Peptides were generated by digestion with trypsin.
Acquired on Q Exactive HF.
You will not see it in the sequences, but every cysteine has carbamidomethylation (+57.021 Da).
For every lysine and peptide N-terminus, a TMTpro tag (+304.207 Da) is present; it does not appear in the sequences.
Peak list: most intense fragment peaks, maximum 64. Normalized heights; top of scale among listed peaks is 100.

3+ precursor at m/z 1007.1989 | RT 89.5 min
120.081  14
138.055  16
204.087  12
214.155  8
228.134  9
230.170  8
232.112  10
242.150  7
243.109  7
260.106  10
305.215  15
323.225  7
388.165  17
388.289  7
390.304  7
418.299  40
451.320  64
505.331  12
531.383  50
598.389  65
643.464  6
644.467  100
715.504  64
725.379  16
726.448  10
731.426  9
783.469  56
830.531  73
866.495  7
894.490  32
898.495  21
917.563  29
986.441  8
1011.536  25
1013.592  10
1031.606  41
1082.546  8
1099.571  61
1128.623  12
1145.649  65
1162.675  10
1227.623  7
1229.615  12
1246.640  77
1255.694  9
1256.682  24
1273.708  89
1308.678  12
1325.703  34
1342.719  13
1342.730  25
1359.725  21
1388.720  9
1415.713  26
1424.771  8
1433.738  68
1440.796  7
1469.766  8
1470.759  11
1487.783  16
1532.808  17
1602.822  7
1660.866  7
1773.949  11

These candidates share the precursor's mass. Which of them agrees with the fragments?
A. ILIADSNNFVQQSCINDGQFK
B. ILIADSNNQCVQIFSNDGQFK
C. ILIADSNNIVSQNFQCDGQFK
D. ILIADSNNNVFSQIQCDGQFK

B fits best. Number of matched b and y ions: 13 for A, 22 for B, 13 for C and 13 for D.

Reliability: secure, 99%
Peak labels: 120.08 is immonium F, 214.16 is int. QI-CO, 228.13 is int. VQ, 232.11 is int. CV-CO, 242.15 is int. QI, 243.11 is int. NQ, 260.11 is int. CV, 305.22 is whole tag, 388.17 is int. QCV, 390.30 is a1, 418.30 is b1, 451.32 is y1, 531.38 is b2, 598.39 is y2, 644.47 is b3, 715.50 is b4, 726.45 is y3, 783.47 is y4, 830.53 is b5, 898.50 is y5, 917.56 is b6, 1013.59 is b7-H2O, 1031.61 is b7, 1082.55 is y7-NH3, 1099.57 is y7, 1128.62 is b8-NH3, 1145.65 is b8, 1229.62 is y8-NH3, 1246.64 is y8, 1255.69 is b9-H2O, 1256.68 is b9-NH3, 1273.71 is b9, 1359.73 is y9, 1433.74 is b10, 1469.77 is y10-H2O, 1470.76 is y10-NH3, 1487.78 is y10, 1532.81 is b11, 1660.87 is b12, 1773.95 is b13